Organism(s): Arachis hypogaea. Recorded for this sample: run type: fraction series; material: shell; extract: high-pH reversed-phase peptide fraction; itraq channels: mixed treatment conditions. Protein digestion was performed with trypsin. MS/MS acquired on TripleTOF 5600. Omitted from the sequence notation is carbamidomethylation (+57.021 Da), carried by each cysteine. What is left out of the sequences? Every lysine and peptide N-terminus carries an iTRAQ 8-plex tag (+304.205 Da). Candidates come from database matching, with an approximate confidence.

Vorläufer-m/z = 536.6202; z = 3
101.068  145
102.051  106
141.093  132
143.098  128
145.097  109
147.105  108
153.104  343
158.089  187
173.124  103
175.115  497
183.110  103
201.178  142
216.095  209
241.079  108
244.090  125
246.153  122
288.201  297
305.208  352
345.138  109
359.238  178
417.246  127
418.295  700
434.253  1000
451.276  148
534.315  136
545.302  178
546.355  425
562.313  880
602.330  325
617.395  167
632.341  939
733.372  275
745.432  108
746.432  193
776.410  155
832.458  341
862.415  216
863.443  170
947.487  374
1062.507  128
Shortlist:
- IQAEEMNELAR [very strong]
Mods: only the fixed ones | Calculated mass: 1606.8292 Da | Precursor error: +6.0 ppm | Explained intensity: 30% | Cleavages seen: 9 of 10 | Residues whose order the peaks leave open: N7-E8
Assignments: y1 = 175.115, y2 = 246.153, y3 = 359.238, b1 = 418.295, b2 = 546.355, y5 = 602.330, b3 = 617.395, y6 = 733.372, b4 = 746.432, y7 = 862.415, y9 = 1062.507
Probable second peptide in the scan: EQVDSLSQELR, 3+, precursor 536.62. Ions: y2 = 288.201, y3 = 417.246, y4 = 545.302, b2 = 562.313, y5 = 632.341, b4 = 776.410, y7 = 832.458, b5 = 863.443